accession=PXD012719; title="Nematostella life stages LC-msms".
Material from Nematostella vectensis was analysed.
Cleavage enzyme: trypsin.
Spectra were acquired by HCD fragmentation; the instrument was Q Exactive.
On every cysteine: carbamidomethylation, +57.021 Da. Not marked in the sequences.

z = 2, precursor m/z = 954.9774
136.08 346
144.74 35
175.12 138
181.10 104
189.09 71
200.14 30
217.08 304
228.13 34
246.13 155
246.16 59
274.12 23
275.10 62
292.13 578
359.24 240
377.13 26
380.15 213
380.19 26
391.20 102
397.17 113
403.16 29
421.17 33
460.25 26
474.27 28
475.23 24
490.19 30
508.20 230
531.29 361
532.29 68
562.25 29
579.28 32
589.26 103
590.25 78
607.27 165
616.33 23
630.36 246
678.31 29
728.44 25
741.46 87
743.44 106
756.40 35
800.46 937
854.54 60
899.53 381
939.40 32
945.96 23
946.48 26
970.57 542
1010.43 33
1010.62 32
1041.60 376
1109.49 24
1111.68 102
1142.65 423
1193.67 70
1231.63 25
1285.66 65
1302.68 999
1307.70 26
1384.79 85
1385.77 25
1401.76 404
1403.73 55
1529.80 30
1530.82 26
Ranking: {"SEYQVCTAAVGLVGDIAR": 0.99}
Modifications: only the fixed ones
Elemental formula: C81H133N23O28S
Error: -0.5 ppm
Intensity explained: 84%
Source protein: Importin N-terminal domain-containing protein (NEMVEDRAFT_v1g182805, A7RWP4)
Organism: Nematostella vectensis
Fragment matches: 1302.68 (y13) | 800.46 (y8) | 292.13 (YQ internal) | 970.57 (y10) | 1142.65 (y12) | 1401.76 (y14) | 899.53 (y9) | 1041.60 (y11) | 531.29 (y5) | 136.08 (imm Y) | 217.08 (b2) | 630.36 (y6) | 359.24 (y3) | 508.20 (b4) | 380.15 (b3) | 607.27 (b5) | 175.12 (y1) | 743.44 (y7) | 589.26 (b5-H2O) | 391.20 (YQV internal) | 590.25 (b5-NH3) | 189.09 (a2) | 1285.66 (y13-NH3) | 246.16 (y2) | 756.40 (y15-H2O²⁺) | 228.13 (QV internal) | 1010.43 (b9) | 421.17 (EYQ internal) | 579.28 (a5) | 490.19 (b4-H2O) | 200.14 (QV-CO internal) | 403.16 (EYQ-H2O internal) | 474.27 (y4) | 1109.49 (b10)